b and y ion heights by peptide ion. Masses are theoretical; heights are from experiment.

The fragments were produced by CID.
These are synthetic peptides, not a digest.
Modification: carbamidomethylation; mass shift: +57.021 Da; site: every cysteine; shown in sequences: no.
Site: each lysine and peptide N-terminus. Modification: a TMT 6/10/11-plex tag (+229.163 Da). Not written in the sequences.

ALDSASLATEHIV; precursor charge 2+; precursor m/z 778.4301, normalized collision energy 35
(368.229;3) (y3)
(435.240;3) (y8++)
(529.318;8) (b3)
(598.320;2) (y5)
(663.349;100) (b11++)
(669.357;2) (y6)
(687.387;2) (b5)
(719.891;71) (b12++)
(869.473;2) (y8)
(887.504;3) (b7)
(958.541;7) (b8)
(1027.542;4) (y10)
(1059.588;4) (b9)
(1188.631;20) (b10)

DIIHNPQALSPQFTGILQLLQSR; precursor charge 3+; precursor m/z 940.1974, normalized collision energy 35
(345.197;6) (b1)
(354.716;3) (b4++)
(390.210;10) (y3)
(411.737;18) (b5++)
(458.281;7) (b2)
(460.264;5) (b6++)
(503.294;14) (y4)
(524.293;39) (b7++)
(559.811;78) (b8++)
(571.365;17) (b3)
(616.378;77) (y5)
(659.869;74) (b10++)
(708.424;26) (b4)
(744.436;22) (y6)
(750.930;43) (y13++)
(772.425;23) (b12++)
(794.446;17) (y14++)
(822.467;60) (b5)
(845.959;17) (b13++)
(850.988;3) (y15++)
(857.520;28) (y7)
(896.483;28) (b14++)
(919.520;7) (b6)
(924.994;8) (b15++)
(970.604;7) (y8)
(981.536;25) (b16++)
(999.063;24) (y18++)
(1027.626;30) (y9)
(1038.078;17) (b17++)
(1047.578;8) (b7)
(1056.084;2) (y19++)
(1102.107;16) (b18++)
(1118.616;7) (b8)
(1124.614;3) (y20++)
(1128.674;26) (y10)
(1158.649;29) (b19++)
(1215.191;30) (b20++)
(1231.700;18) (b9)
(1237.698;5) (y22++)
(1275.742;20) (y11)
(1279.221;23) (b21++)
(1318.732;25) (b10)
(1322.737;5) (b22++)
(1403.801;6) (y12)
(1500.853;100) (y13)
(1587.885;40) (y14)
(1700.969;9) (y15)
(1772.006;3) (y16)
(1997.118;2) (y18)

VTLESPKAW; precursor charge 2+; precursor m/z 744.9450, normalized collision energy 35
(329.239;35) (b1)
(430.286;21) (b2)
(473.763;12) (y6++)
(530.305;5) (y7++)
(543.370;27) (b3)
(580.829;4) (y8++)
(607.381;74) (b7++)
(633.392;5) (y3)
(642.900;100) (b8++)
(672.413;73) (b4)
(730.445;50) (y4)
(759.445;28) (b5)
(817.477;59) (y5)
(856.498;2) (b6)
(946.520;36) (y6)
(1059.604;20) (y7)
(1160.651;58) (y8)